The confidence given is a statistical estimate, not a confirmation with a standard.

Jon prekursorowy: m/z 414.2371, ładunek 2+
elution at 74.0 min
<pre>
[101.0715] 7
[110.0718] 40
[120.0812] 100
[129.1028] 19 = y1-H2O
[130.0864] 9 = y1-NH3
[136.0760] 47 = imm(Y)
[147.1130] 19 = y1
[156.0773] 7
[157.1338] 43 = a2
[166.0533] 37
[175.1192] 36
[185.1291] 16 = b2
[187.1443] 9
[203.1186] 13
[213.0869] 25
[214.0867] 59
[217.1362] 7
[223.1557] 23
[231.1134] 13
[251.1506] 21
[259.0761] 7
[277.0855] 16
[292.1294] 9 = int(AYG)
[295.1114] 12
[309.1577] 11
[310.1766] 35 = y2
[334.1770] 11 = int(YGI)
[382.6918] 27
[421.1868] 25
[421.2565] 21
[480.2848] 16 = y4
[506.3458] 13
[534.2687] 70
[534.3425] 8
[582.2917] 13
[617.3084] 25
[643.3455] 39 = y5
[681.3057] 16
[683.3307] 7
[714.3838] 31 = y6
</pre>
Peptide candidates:
1. LAYGIYK | 99%
Formula: C41H62N8O10
Monoisotopic mass: 826.4589 Da
Mass error: +0.9 ppm
Matched intensity: 31%
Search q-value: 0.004
Observed mass: 826.460 Da
Order taken from the database: G4-I5

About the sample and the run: The sample: organism: Gallus gallus; fraction: high-pH fraction 7. Peptides were produced with trypsin as the protease. For these measurements the instrument was Q Exactive and fragmentation was done by HCD.